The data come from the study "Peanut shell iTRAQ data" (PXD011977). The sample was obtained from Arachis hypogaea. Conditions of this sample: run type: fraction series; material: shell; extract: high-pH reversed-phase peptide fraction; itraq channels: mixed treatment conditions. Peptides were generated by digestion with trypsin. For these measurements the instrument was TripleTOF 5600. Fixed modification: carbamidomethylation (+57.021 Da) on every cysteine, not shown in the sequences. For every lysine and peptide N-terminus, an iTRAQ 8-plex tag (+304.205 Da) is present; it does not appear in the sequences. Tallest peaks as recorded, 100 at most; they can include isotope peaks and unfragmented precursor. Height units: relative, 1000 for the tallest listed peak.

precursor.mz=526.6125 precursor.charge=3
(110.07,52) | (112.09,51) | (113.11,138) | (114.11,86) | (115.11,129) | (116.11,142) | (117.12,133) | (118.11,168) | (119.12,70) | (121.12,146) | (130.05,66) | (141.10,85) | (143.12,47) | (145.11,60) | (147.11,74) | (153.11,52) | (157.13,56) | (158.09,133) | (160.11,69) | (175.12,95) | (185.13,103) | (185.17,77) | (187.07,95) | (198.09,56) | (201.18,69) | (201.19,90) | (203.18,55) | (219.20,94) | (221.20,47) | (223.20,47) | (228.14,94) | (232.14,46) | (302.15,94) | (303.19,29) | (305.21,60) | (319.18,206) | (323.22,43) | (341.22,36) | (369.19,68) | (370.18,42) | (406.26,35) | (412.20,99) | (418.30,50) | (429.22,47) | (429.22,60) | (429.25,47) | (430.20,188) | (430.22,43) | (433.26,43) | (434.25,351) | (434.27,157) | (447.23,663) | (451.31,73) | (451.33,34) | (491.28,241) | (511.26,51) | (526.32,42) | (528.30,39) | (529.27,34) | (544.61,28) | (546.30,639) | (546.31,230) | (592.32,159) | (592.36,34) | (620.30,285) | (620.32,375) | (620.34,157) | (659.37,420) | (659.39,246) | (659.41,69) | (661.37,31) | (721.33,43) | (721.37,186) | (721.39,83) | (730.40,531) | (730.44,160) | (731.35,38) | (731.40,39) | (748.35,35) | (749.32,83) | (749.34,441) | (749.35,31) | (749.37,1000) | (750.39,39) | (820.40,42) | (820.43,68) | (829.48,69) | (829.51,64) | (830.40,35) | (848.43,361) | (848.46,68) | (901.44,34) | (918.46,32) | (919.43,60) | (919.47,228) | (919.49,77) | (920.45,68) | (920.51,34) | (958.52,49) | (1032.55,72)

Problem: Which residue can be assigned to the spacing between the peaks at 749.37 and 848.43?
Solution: Taking the difference yields 99.06, in agreement with valine (V), residue mass 99.07.

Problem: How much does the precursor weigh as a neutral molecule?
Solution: 1576.816 Da; that is (m/z − 1.00728) times 3.

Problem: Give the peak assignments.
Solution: 175.12 = y1, 232.14 = y2, 319.18 = y3, 447.23 = y4, 546.30 = y5, 659.39 = y6, 730.40 = y7, 829.48 = y8, 958.52 = y9, 434.25 = b1, 491.28 = b2, 620.32 = b3, 749.37 = b4, 848.43 = b5, 919.47 = b6, 1032.55 = b7, 158.09 = y1-NH3, 302.15 = y3-NH3, 429.22 = y4-H2O, 430.20 = y4-NH3, 529.27 = y5-NH3, 731.35 = b4-H2O, 901.44 = b6-H2O, 406.26 = a1, 592.32 = a3, 721.37 = a4, 820.43 = a5, 187.07 = internal GE, 305.21 = whole tag, 113.11 = reporter, 114.11 = reporter, 115.11 = reporter, 116.11 = reporter, 117.12 = reporter, 118.11 = reporter, 119.12 = reporter, 731.40 = y7 13C

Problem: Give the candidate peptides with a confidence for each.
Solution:
#1 EGEEVALVQSGR [high]

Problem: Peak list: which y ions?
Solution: y1, y2, y3, y4, y5, y6, y7, y8 and y9.